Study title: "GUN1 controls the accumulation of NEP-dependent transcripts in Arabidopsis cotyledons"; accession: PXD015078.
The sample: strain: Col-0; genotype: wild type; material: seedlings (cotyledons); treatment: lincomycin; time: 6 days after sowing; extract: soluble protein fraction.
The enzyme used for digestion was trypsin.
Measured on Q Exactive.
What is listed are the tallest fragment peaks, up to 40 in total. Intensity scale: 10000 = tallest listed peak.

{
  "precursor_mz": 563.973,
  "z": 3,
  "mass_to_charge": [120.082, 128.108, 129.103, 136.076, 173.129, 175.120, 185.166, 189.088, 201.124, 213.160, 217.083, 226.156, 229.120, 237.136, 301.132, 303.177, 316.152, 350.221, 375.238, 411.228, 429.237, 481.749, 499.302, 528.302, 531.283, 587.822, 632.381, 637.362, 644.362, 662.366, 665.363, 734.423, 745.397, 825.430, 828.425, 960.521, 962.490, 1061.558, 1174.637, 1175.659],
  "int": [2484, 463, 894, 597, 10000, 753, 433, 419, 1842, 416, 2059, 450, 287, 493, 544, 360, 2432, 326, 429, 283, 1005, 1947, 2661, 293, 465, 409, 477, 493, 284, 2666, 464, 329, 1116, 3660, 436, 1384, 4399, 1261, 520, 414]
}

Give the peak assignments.
- 175.120: y1
- 303.177: y3
- 499.302: y5
- 662.366: y6
- 825.430: y7
- 962.490: y8
- 481.749: y8 2+
- 1061.558: y9
- 531.283: y9 2+
- 1174.637: y10
- 587.822: y10 2+
- 637.362: y11 2+
- 745.397: y13 2+
- 201.124: b2
- 173.129: a2
- 185.166: internal-VL-CO
- 189.088: internal-SE-CO
- 213.160: internal-VL
- 217.083: internal-SE
- 229.120: internal-EV
- 237.136: internal-VH
- 301.132: internal-HY
- 316.152: internal-SEV
- 350.221: internal-LVH
- 429.237: internal-LSEV
- 136.076: immonium Y

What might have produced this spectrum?
  SLSEVLVHYYPVAGR (near certain)

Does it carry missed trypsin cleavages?
It has none.